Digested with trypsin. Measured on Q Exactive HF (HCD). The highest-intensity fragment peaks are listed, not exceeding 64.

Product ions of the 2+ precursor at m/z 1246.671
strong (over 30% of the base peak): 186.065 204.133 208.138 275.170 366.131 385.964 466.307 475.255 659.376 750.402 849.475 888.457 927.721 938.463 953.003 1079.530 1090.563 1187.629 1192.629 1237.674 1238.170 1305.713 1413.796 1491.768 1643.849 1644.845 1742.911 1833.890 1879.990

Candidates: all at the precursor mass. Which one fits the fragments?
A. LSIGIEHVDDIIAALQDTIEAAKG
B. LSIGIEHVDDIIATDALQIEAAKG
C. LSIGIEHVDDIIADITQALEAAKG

C
Per candidate, the matched b and y ions number 14 for A, 14 for B and 16 for C.

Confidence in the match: almost certain, 99%
What each peak is:
1238.17,prec-NH3^2+
1187.63,y12
1491.77,b14
849.48,b8
1079.53,b10
475.26,y5
1644.85,y16 iso1
659.38,y7
1742.91,y17
750.40,b7
1305.71,b12
1413.80,y14
1643.85,y16
275.17,y3
1879.99,y18
1192.63,b11
1237.67,prec-H2O^2+
953.00,b18^2+
466.31,b5-H2O
204.13,y2